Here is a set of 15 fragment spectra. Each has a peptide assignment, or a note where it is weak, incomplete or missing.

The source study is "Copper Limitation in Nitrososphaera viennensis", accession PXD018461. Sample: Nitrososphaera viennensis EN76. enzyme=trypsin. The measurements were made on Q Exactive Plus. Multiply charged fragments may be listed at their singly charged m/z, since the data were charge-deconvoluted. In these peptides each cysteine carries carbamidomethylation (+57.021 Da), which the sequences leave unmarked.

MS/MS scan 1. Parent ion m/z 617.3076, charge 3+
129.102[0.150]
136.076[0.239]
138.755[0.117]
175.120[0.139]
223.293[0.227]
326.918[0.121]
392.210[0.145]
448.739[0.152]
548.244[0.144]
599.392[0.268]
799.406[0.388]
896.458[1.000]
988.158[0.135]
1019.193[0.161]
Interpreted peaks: y1 +R (175.120); y6 (799.406); y7 +P (896.458); y7^2+ (448.739); immonium Y (136.076)
Sequence: MKFVDWFPYYQGIR, 60%

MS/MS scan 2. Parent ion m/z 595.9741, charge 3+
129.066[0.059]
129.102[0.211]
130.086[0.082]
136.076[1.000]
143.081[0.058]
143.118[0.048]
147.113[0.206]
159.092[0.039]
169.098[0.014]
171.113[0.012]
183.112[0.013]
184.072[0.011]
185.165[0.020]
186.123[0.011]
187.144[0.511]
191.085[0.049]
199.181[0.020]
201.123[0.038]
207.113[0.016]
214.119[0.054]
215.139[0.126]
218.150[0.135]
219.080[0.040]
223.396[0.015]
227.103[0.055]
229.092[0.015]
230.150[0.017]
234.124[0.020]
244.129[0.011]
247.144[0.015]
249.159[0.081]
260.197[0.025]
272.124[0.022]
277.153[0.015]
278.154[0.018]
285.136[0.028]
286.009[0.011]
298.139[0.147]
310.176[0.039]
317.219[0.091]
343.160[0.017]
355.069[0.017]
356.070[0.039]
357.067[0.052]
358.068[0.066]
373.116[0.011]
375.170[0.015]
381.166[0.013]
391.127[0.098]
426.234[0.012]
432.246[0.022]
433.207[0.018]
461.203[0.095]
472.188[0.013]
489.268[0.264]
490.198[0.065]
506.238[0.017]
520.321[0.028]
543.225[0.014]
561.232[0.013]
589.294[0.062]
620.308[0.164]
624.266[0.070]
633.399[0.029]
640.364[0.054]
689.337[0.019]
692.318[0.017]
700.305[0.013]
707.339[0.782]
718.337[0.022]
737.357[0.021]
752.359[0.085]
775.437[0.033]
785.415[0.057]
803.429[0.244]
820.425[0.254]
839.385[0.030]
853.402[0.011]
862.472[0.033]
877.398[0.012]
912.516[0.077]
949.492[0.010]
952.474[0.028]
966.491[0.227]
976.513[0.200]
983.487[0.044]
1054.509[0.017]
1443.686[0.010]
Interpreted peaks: y1 +K (147.113); y2 +A (218.150); y3 +V (317.219); y4 +D (432.246); y5 +G (489.268); y6 +M (620.308); y7 +S (707.339); y8 +I (820.425); y9 +Y (983.487); y13 (1443.686); b2 +IT (215.139); b6 (640.364); b7 +Y (803.429); b8 +Y (966.491); y1-H2O (129.102); y1-NH3 (130.086); y2-NH3 (201.123); b7-H2O (785.415); a2 (187.144); a7 (775.437); internal-VA-CO (143.118); internal-VA (171.113); internal-SM-CO (191.085); internal-SM (219.080); internal-PE (227.103); internal-TK (230.150); internal-YI-CO (249.159); internal-GDV (272.124); internal-YI (277.153); internal-PEA (298.139); internal-GDVA (343.160); internal-SMGD (391.127); internal-KPEA (426.234); internal-PEAY (461.203); internal-PEAYY (624.266); immonium Y (136.076)
Sequence: ITKPEAYYISMGDVAK, 99%
Theoretical neutral mass: 1784.9019 Da; Matched intensity: 77%; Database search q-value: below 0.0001; Protein's organism: Nitrososphaera viennensis

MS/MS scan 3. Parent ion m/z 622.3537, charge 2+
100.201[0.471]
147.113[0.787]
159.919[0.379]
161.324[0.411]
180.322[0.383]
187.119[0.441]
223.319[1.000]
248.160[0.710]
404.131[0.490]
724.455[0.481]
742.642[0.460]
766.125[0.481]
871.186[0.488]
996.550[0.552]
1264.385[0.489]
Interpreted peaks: y1 +K (147.113); y2 +T (248.160); b9 (996.550)
Sequence: VGRIEVNVETK, 60%

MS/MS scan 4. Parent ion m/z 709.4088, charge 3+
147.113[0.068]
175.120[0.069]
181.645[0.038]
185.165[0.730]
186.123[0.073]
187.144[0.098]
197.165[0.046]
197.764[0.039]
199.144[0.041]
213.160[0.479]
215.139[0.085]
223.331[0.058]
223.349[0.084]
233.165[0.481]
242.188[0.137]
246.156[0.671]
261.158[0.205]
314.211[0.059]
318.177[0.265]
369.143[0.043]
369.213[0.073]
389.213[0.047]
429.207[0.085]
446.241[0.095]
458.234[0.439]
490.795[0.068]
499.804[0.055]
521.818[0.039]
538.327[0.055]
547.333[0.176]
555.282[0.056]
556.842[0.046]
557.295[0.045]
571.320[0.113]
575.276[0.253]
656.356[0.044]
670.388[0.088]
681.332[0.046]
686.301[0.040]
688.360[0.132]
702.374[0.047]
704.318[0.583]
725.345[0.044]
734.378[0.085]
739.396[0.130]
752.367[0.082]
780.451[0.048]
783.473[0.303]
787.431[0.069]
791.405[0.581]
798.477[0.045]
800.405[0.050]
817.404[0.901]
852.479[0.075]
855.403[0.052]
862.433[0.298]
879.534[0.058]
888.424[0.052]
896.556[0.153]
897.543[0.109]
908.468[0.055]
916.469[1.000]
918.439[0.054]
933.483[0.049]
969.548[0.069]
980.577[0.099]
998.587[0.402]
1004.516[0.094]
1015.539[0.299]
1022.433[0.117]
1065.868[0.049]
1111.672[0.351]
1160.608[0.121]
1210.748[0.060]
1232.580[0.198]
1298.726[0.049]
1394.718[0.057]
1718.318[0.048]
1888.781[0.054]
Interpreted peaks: y3 +GKG (261.158); y4 +G (318.177); y5 +Q (446.241); y6 +E (575.276); y7 +E (704.318); y8 +I (817.404); y9 +V (916.469); y10 +V (1015.539); b2 +KI (242.188); b8 (798.477); b9 +V (897.543); b10 +T (998.587); b10^2+ (499.804); b11 +L (1111.672); b12 +V (1210.748); y2-H2O (186.123); y5-NH3 (429.207); y7-H2O (686.301); y13-NH3^2+ (656.356); b8-H2O (780.451); b9-H2O (879.534); b10-H2O (980.577); b10-H2O^2+ (490.795); b11-H2O^2+ (547.333); internal-LV-CO (185.165); internal-IT-CO (187.144); internal-VV (199.144); internal-LV (213.160); internal-IT (215.139); internal-PGIT (369.213); internal-PGITST (557.295)
Sequence: KIPGITSTVTLVVIEEQGGKG, 99%
Theoretical neutral mass: 2125.1994 Da; Matched intensity: 55%; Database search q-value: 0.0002; Protein's organism: Nitrososphaera viennensis

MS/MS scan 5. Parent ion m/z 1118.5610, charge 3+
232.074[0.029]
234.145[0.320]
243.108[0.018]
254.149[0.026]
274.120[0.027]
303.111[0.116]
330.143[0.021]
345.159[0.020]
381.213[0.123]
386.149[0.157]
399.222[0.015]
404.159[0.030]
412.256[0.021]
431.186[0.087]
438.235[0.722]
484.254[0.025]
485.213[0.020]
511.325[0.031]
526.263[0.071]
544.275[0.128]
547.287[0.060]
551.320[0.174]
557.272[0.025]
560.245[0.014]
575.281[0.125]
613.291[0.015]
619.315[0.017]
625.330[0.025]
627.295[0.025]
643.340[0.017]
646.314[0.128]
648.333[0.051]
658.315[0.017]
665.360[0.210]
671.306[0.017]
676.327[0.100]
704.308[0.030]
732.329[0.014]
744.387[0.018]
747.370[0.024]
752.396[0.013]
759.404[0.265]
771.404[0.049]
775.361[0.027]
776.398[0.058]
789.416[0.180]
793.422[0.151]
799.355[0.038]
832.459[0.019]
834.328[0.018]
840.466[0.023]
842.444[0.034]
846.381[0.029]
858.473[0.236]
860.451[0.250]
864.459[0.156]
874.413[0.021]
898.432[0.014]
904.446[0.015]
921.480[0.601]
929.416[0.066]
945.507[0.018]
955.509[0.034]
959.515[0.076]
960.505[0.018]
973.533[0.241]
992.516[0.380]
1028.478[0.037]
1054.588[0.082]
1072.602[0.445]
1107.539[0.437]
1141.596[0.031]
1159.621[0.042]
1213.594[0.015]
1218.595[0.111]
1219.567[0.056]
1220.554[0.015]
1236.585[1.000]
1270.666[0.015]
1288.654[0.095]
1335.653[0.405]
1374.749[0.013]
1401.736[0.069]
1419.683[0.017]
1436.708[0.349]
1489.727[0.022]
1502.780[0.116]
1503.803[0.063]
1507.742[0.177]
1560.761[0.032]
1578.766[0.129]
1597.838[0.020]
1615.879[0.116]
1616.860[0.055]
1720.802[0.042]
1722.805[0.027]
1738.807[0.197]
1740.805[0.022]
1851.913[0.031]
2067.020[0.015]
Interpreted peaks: y2 +SK (234.145); y3 +F (381.213); y4 +G (438.235); y5 +I (551.320); y6 +N (665.360); y7 +Q (793.422); y8 +A (864.459); y9 +G (921.480); y10 +A (992.516); y11 +D (1107.539); y12 +E (1236.585); y13 +V (1335.653); y14 +T (1436.708); y15 +A (1507.742); y16 +A (1578.766); y17 +C (1738.807); y18 +I (1851.913); b4 (399.222); b6 +YG (619.315); b7 +G (676.327); b8 +I (789.416); b9 +A (860.451); b10 +L (973.533); b11 +V (1072.602); b12 +S (1159.621); b16 (1502.780); b17 +I (1615.879); y6-NH3 (648.333); y7-NH3 (776.398); y9-NH3 (904.446); y12-NH3 (1219.567); y14-NH3 (1419.683); y15-H2O (1489.727); y16-H2O (1560.761); y17-H2O (1720.802); b5-H2O (544.275); b7-H2O (658.315); b8-H2O (771.404); b9-H2O (842.444); b11-H2O (1054.588); b13-NH3 (1270.666); b17-H2O (1597.838); a9 (832.459); internal-CA (232.074); internal-QN (243.108); internal-IC (274.120); internal-CAA (303.111); internal-AIC (345.159); internal-CAAT (404.159); internal-PSYGGI (575.281)
Sequence: ITPSYGGIALVSQSGAICAATVEDAGAQNIGFSK, 99%
Theoretical neutral mass: 3352.6609 Da; Matched intensity: 78%; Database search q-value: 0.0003; Protein's organism: Nitrososphaera viennensis

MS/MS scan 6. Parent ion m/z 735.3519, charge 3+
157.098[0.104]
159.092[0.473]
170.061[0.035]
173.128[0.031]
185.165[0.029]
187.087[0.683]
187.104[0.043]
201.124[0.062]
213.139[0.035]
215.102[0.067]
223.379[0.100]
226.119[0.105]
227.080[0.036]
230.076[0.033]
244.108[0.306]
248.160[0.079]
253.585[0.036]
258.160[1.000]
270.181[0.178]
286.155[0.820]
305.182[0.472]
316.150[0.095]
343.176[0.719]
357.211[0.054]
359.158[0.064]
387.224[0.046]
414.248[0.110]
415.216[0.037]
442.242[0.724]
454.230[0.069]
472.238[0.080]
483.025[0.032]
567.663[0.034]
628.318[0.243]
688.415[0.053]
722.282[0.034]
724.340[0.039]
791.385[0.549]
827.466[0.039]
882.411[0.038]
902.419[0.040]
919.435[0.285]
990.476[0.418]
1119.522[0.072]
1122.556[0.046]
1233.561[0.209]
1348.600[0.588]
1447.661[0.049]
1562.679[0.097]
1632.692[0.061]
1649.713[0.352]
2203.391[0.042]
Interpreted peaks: y2 +TK (248.160); y3 +G (305.182); y5 +WH (628.318); y6 +Y (791.385); y7 +Q (919.435); y8 +A (990.476); y9 +E (1119.522); y10 +N (1233.561); y11 +D (1348.600); y12 +V (1447.661); y12^2+ (724.340); y13 +D (1562.679); y14 +S (1649.713); b2 +VW (286.155); b3 +G (343.176); b4 +V (442.242); y7-NH3 (902.419); y14-NH3 (1632.692); a2 (258.160); a4 (414.248); internal-GV (157.098); internal-IS-CO (173.128); internal-IS (201.124); internal-DV (215.102); internal-DN (230.076); internal-WG (244.108); internal-GVI (270.181); internal-ISD (316.150); internal-GVIS (357.211); internal-VISD (415.216); immonium W (159.092)
Sequence: VWGVISDVDNEAQYWHGTK, 99%
Theoretical neutral mass: 2203.0334 Da; Matched intensity: 83%; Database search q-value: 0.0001; Protein's organism: Nitrososphaera viennensis

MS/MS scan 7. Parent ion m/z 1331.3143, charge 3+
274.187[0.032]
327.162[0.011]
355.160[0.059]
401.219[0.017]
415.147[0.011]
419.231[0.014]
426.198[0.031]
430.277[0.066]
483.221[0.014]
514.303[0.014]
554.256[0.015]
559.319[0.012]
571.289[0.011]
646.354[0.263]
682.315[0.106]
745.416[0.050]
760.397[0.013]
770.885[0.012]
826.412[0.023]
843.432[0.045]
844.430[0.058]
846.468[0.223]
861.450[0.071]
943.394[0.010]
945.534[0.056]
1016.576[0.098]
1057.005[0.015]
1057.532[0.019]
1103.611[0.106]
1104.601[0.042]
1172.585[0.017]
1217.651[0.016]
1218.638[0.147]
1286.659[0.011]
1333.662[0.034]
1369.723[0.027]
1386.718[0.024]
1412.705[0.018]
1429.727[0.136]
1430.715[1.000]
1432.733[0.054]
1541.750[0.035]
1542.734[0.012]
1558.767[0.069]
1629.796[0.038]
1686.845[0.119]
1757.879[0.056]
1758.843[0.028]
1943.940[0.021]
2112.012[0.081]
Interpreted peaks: y2 +VR (274.187); y4 +GV (430.277); y5 +E (559.319); y7 +VS (745.416); y8 +T (846.468); y9 +V (945.534); y10 +A (1016.576); y11 +S (1103.611); y12 +N (1217.651); y14 +PD (1429.727); y17^2+ +GAQ (843.432); b4 (419.231); b6 +IN (646.354); b7 +N (760.397); b8 +T (861.450); b11 +PVD (1172.585); b13 +LT (1386.718); y14-NH3 (1412.705); y15-NH3^2+ (770.885); b4-H2O (401.219); b5-H2O (514.303); b8-NH3 (844.430); internal-PAGE (355.160); internal-PAGEA (426.198); internal-PAGEAG (483.221)
Sequence: IFGTINNTPVDLTFSCTPAGEAGAQPDNSAVTVSEGVVR, 90%
Theoretical neutral mass: 3990.9269 Da; Matched intensity: 42%; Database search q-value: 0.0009; Protein's organism: Nitrososphaera viennensis

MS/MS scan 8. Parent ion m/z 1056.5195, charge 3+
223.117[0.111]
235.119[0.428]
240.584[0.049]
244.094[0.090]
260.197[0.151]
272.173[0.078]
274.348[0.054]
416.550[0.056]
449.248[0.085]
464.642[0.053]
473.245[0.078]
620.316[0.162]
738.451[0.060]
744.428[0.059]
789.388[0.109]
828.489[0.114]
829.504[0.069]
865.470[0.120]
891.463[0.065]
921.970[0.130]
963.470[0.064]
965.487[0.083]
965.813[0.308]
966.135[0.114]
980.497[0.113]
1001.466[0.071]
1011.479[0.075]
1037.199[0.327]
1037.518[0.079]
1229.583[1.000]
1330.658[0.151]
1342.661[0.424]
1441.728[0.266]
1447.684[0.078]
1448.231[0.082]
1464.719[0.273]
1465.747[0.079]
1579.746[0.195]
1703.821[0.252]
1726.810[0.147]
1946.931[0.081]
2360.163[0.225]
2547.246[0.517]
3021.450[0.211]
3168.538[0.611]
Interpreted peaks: y2 +IK (260.197); y7 (865.470); y8 +D (980.497); y13 (1464.719); y14 +D (1579.746); y15 +F (1726.810); b7 (789.388); b9 +PD (1001.466); b11 +ID (1229.583); b12 +I (1342.661); b13 +V (1441.728); b15 +FD (1703.821); b18 +GAD (1946.931); b27 (3021.450); y8-NH3 (963.470); y13-NH3 (1447.684); internal-DQ (244.094)
Sequence: FADEGRIPDIDIVFDGADQIDGRFNMIK, 90%
Theoretical neutral mass: 3166.5393 Da; Matched intensity: 46%; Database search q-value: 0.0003; Protein's organism: Nitrososphaera viennensis

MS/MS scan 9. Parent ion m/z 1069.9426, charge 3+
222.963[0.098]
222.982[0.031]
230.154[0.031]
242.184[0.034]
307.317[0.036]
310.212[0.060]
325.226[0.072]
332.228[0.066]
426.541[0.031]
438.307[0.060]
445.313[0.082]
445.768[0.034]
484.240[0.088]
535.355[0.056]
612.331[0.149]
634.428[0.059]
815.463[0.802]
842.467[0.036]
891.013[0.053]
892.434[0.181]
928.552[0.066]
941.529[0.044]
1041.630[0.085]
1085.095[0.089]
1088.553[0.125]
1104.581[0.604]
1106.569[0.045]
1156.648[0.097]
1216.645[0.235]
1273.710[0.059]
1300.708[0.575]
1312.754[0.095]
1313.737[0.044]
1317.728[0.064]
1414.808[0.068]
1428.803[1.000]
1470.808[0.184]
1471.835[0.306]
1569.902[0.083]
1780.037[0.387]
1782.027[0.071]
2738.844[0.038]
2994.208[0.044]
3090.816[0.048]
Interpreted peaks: y3 +KGK (332.228); y4 +L (445.313); y8 (815.463); y9 +L (928.552); y10 +I (1041.630); y11 +D (1156.648); y13 +GV (1312.754); y15 +GT (1470.808); y16 +V (1569.902); y18 +PI (1780.037); b3 +VIP (310.212); b8 (941.529); b9 +Y (1104.581); b11 +PV (1300.708); b12 +K (1428.803); b25^2+ (1317.728); internal-LK (242.184); internal-PVK (325.226); internal-VKPI (438.307); internal-PGSEL (484.240); internal-PGSELK (612.331); internal-PVKPIV (634.428)
Sequence: VIPNDRVFYPVKPIVGTGVDILPGSELKGK, 99%
Theoretical neutral mass: 3206.8067 Da; Matched intensity: 73%; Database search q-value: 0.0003; Protein's organism: Nitrososphaera viennensis

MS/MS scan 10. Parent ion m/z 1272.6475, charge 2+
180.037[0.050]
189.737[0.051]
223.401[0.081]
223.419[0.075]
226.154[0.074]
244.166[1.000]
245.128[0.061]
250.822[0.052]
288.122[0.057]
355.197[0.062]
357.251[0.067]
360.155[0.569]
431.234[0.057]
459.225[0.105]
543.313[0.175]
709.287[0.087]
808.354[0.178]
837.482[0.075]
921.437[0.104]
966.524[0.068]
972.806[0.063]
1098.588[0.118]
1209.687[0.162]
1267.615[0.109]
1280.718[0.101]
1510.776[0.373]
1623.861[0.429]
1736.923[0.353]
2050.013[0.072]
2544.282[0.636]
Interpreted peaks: y2 +PK (244.166); y5 +VAE (543.313); y11 (1209.687); y12 +A (1280.718); y14 +DD (1510.776); y15 +I (1623.861); b6 (709.287); b7 +V (808.354); b8 +L (921.437); y2-H2O (226.154); y3-H2O (355.197); y9-H2O (966.524); precursor (2544.282); internal-PF (245.128); internal-PFD (360.155); internal-PFDV (459.225)
Sequence: ADYPFDVLIDDAPKNLVDVAEPK, 90%
Theoretical neutral mass: 2543.2795 Da; Matched intensity: 77%; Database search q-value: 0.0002; Protein's organism: Nitrososphaera viennensis

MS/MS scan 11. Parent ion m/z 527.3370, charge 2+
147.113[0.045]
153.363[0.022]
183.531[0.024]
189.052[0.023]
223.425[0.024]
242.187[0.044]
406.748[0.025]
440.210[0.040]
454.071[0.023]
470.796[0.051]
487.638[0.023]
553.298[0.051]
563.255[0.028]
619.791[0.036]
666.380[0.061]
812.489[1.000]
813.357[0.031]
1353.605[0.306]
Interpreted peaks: y1 +K (147.113); y7 (812.489); y7^2+ (406.748); y8^2+ +K (470.796); b2 +IK (242.187); internal-PNEVL (553.298); internal-PNEVLI (666.380)
Sequence: IKPNEVLIK, 90%
Theoretical neutral mass: 1052.6594 Da; Matched intensity: 69%; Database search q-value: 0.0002; Protein's organism: Nitrososphaera viennensis

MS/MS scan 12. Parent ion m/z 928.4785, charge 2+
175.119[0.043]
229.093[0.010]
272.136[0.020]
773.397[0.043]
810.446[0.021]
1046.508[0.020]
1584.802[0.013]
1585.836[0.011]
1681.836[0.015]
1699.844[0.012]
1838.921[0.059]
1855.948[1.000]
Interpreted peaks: y1 +R (175.119); y9 (1046.508); y15 (1699.844); b2 +RD (272.136); b7 (810.446); b15 (1681.836); precursor (1855.948)
Sequence: RDSLPQLPWSAMLGER, 90%
Theoretical neutral mass: 1854.9411 Da; Matched intensity: 89%; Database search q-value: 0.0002; Protein's organism: Nitrososphaera viennensis

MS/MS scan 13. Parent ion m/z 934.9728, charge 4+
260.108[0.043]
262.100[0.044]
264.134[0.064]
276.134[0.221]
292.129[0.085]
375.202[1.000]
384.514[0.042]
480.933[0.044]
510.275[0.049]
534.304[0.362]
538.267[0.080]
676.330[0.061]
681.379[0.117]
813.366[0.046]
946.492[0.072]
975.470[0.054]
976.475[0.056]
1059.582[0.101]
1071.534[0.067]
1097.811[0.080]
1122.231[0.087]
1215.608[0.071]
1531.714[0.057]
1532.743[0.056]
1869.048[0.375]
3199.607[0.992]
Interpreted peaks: y4 (534.304); y5 +F (681.379); y7 +QH (946.492); y8 +L (1059.582); y27 (3199.607); b3 +VFQ (375.202); b4 +Y (538.267); a4 (510.275); internal-VC (260.108); internal-QY-CO (264.134); internal-FQ (276.134); internal-QY (292.129)
Sequence: VFQYPLVNAVCHNGHELKVDEIDLQHFPVYR, 60%

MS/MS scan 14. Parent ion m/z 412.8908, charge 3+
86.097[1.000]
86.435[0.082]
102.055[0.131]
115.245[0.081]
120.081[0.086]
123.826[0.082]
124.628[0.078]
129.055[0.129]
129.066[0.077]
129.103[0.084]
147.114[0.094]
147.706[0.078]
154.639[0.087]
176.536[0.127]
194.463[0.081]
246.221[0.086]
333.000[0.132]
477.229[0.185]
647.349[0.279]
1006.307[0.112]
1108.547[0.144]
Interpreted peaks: y1 +K (147.114); y5 (477.229); b5 (647.349); y1-H2O (129.103); internal-GA (129.066); immonium L/I (86.097); immonium E (102.055); immonium F (120.081)
Sequence: RFTIELGASDK, 90%
Theoretical neutral mass: 1235.6510 Da; Matched intensity: 60%; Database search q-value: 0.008; Protein's organism: Nitrososphaera viennensis

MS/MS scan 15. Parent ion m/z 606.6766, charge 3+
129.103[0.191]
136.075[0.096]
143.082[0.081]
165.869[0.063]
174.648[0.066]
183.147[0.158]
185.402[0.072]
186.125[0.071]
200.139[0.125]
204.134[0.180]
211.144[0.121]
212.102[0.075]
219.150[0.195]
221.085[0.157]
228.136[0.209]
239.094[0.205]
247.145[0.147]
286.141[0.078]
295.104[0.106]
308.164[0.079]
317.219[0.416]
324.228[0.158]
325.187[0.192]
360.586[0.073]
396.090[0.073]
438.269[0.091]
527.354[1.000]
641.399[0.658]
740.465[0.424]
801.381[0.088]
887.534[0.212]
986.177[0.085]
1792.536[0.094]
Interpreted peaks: y2 +GK (204.134); y3 +I (317.219); y5 +PL (527.354); y6 +N (641.399); y7 +V (740.465); y8 +F (887.534); b2 +AA (143.082); y1-H2O (129.103); y2-H2O (186.125); b8-NH3 (801.381); internal-PL-CO (183.147); internal-LN-CO (200.139); internal-PL (211.144); internal-NP (212.102); internal-FV-CO (219.150); internal-LN (228.136); internal-FV (247.145); internal-DGL (286.141); internal-PLI (324.228); internal-NPL (325.187); internal-NPLI (438.269); immonium Y (136.075)
Sequence: AALNLYDGLFVNPLIGK, 90%
Theoretical neutral mass: 1817.0087 Da; Matched intensity: 82%; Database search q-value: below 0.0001; Protein's organism: Nitrososphaera viennensis